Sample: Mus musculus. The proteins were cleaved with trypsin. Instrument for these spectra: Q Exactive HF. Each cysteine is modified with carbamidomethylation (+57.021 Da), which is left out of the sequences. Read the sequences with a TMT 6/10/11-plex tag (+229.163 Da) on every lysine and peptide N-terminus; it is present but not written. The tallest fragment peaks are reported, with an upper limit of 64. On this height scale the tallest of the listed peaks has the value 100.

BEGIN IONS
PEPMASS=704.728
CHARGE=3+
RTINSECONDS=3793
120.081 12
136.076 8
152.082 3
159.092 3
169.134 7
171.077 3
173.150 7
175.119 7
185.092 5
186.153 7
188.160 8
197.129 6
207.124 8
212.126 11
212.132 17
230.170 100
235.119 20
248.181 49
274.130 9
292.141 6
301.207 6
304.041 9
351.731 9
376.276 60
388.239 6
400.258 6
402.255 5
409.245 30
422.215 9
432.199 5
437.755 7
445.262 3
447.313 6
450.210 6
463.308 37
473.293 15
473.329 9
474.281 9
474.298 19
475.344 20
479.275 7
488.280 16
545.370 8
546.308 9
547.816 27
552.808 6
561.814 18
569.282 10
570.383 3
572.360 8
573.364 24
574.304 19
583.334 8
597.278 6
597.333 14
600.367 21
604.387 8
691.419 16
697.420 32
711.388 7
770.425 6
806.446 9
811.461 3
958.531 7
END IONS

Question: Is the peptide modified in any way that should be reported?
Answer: The answer is no.

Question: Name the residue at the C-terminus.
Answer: That is lysine (K).

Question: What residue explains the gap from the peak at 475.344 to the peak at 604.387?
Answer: With a residue mass of 129.043, glutamate (E) matches the gap of 129.043.

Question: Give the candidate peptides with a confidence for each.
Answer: KDDGTFALDSEVK, 0.99

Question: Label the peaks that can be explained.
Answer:
- 120.081: imm. F
- 230.170: intact tag
- 351.731: b2^2
- 376.276: y1
- 409.245: b3^2
- 437.755: b4^2
- 475.344: y2
- 479.275: b5-18^2
- 488.280: b5^2
- 552.808: b6-18^2
- 561.814: b6^2
- 597.333: b7^2
- 604.387: y3
- 691.419: y4
- 711.388: b9^2
- 806.446: y5
- 958.531: b5-17

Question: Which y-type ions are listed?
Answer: y1, y2, y3, y4 and y5.